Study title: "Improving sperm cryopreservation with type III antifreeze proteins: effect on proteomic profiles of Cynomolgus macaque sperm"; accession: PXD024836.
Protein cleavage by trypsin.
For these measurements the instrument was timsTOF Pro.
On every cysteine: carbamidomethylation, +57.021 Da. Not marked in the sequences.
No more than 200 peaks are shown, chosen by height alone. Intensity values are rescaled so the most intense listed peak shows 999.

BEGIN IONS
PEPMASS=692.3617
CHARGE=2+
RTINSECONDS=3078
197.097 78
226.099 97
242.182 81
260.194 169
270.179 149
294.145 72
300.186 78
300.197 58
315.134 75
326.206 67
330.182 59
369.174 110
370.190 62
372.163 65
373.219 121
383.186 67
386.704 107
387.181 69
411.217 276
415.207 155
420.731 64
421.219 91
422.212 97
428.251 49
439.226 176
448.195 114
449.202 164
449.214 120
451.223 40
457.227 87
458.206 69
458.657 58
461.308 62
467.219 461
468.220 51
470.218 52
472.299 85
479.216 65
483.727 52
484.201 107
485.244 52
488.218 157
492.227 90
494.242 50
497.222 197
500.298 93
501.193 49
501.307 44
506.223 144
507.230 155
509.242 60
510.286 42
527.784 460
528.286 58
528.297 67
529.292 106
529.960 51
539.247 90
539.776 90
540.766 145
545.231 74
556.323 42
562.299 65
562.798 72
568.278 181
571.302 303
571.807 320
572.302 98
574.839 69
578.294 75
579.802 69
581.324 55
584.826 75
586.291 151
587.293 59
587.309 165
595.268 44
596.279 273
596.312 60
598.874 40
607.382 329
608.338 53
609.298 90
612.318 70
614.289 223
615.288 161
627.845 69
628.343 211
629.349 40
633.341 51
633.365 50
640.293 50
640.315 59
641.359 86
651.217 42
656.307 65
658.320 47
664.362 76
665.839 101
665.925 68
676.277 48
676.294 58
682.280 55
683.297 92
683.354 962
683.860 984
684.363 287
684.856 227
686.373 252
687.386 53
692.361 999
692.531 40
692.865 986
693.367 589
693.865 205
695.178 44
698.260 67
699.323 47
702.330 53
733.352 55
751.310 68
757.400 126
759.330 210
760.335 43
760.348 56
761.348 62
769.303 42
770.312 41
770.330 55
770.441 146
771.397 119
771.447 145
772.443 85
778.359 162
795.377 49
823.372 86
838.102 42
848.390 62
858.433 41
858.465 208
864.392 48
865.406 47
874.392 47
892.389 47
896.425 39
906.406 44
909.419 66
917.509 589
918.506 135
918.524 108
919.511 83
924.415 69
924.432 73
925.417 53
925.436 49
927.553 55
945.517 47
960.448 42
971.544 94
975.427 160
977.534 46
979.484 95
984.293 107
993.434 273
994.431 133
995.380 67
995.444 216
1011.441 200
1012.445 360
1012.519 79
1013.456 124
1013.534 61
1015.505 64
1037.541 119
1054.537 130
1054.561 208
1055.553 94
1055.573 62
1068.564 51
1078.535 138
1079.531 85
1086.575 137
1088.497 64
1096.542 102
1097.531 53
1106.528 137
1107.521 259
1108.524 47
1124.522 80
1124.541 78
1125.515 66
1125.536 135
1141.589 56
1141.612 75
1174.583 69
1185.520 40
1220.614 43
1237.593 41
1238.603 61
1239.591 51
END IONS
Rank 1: ELSHFYFSIIK
Match confidence: very strong
Not ruled out: -
Mods: none; Precursor error: -10.5 ppm; Backbone bonds with an ion: 9 of 10
Interpreted peaks:
- y2, 260.194
- y5, 607.382
- y6, 770.441
- y7, 917.509
- y8, 1054.561
- y8²⁺, 527.784
- y9, 1141.612
- y9²⁺, 571.302
- y10²⁺, 627.845
- b4, 467.219
- b5, 614.289
- b7, 924.432
- b8, 1011.441
- b8²⁺, 506.223
- b9, 1124.541
- y8-NH3, 1037.541
- y9-H2O²⁺, 562.299
- y9-NH3²⁺, 562.798
- b4-H2O, 449.214
- b5-H2O, 596.279
- b6-H2O, 759.330
- b7-H2O, 906.406
- b8-H2O, 993.434
- b8-H2O²⁺, 497.222
- b9-H2O, 1106.528
- a4, 439.226
- a5, 586.291
- a7, 896.425
- a9, 1096.542
- parent-H2O²⁺, 683.354
- parent-NH3²⁺, 683.860
- parent²⁺, 692.361
- int SHF, 372.163
- int HFY, 448.195
- int FYF, 458.206
- int LSHF, 485.244
- b4 M+1, 468.220
- y8²⁺ M+1, 528.286
- y9²⁺ M+1, 571.807
- a5 M+1, 587.293
- b5 M+1, 615.288
- parent-NH3²⁺ M+1, 684.363
- parent²⁺ M+1, 692.865
- parent²⁺ M+2, 693.367
- parent²⁺ M+3, 693.865
- b6-H2O M+1, 760.335
- y6 M+1, 771.447
- y6 M+2, 772.443
- y7 M+1, 918.506
- y7 M+2, 919.511
- b7 M+1, 925.436
- b8-H2O M+1, 994.431
- y8 M+1, 1055.573